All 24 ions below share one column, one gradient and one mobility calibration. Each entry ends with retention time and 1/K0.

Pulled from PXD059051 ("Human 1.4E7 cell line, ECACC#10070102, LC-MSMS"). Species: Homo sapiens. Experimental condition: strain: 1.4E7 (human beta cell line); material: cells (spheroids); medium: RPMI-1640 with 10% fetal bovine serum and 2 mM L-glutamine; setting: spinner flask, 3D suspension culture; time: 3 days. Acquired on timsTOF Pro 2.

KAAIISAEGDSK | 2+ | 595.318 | 7.6 min | 0.913
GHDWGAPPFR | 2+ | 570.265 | 19.1 min | 0.849
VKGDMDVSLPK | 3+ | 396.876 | 15.9 min | 0.757
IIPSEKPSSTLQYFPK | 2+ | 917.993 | 24.8 min | 1.182
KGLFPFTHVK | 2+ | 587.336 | 20.5 min | 0.916
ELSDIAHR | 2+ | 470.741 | 9.3 min | 0.809
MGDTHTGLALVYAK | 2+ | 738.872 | 22.6 min | 1.029
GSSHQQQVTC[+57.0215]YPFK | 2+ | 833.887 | 14.3 min | 1.062
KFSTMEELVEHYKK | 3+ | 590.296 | 23.2 min | 0.850
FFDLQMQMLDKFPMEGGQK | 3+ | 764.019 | 39.4 min | 0.893
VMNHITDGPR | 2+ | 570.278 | 8.3 min | 0.903
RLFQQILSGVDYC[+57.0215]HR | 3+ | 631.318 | 28.9 min | 0.879
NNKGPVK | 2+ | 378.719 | 8.5 min | 0.761
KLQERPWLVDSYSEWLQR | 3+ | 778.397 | 34.0 min | 0.942
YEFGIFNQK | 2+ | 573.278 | 30.9 min | 0.881
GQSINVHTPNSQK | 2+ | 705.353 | 8.0 min | 0.963
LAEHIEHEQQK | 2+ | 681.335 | 5.3 min | 0.984
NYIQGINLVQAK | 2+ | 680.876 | 28.4 min | 0.980
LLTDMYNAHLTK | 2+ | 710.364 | 23.0 min | 1.020
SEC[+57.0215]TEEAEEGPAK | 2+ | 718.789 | 6.6 min | 0.945
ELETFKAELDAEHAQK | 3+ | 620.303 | 19.5 min | 0.899
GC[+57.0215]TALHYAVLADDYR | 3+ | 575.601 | 25.5 min | 0.842
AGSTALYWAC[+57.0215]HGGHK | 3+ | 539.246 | 14.1 min | 0.794
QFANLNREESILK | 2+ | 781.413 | 22.4 min | 1.076